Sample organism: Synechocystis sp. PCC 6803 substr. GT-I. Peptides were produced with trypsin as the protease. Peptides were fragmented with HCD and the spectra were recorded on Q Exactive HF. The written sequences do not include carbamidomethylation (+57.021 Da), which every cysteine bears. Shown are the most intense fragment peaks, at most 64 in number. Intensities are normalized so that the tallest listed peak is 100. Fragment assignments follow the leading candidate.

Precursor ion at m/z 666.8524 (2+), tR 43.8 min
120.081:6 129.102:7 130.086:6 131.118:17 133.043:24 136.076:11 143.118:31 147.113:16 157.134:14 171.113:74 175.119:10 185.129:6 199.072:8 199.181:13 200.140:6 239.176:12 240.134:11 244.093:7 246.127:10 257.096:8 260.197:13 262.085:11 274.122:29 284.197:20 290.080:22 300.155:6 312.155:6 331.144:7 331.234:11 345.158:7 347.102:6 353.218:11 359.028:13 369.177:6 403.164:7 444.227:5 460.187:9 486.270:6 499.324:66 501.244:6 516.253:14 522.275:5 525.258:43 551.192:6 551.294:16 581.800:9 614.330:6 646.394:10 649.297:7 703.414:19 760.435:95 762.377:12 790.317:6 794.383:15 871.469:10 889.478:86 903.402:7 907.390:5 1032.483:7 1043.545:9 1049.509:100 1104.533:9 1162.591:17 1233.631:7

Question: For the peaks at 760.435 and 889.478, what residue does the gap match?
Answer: Taking the difference yields 129.043, in agreement with glutamate (E), residue mass 129.043.

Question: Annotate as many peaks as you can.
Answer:
m/z 147.11: y1
m/z 260.20: y2
m/z 331.23: y3
m/z 499.32: y5
m/z 646.39: y6
m/z 703.41: y7
m/z 760.44: y8
m/z 889.48: y9
m/z 1049.51: y10
m/z 525.26: y10^2
m/z 1162.59: y11
m/z 581.80: y11^2
m/z 1233.63: y12
m/z 171.11: b2
m/z 284.20: b3
m/z 444.23: b4
m/z 129.10: y1-H2O
m/z 130.09: y1-NH3
m/z 871.47: y9-H2O
m/z 1032.48: y10-NH3
m/z 516.25: y10-H2O^2
m/z 143.12: a2
m/z 157.13: AI-CO internal
m/z 185.13: AI internal
m/z 240.13: PAA internal
m/z 244.09: EGG internal
m/z 246.13: IC-CO internal
m/z 262.09: CE-CO internal
m/z 274.12: IC internal
m/z 290.08: CE internal
m/z 345.16: AIC internal
m/z 347.10: CEG internal
m/z 353.22: PAAL internal
m/z 403.16: ICE internal
m/z 460.19: ICEG internal
m/z 120.08: Imm-F
m/z 133.04: Imm-C(cam)

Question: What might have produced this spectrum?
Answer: VAICEGGFPAALK
Chance of being right: 99%

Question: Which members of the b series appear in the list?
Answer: b2, b3 and b4.

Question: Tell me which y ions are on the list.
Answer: y1, y2, y3, y5, y6, y7, y8, y9, y10, y11 and y12.

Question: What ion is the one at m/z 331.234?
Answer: The signal at m/z 331.234 corresponds to y3, namely the last 3 residues (ALK), charge 1+.

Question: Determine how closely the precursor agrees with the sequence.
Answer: Since the calculated m/z is 666.8527, the error works out to -0.4 ppm.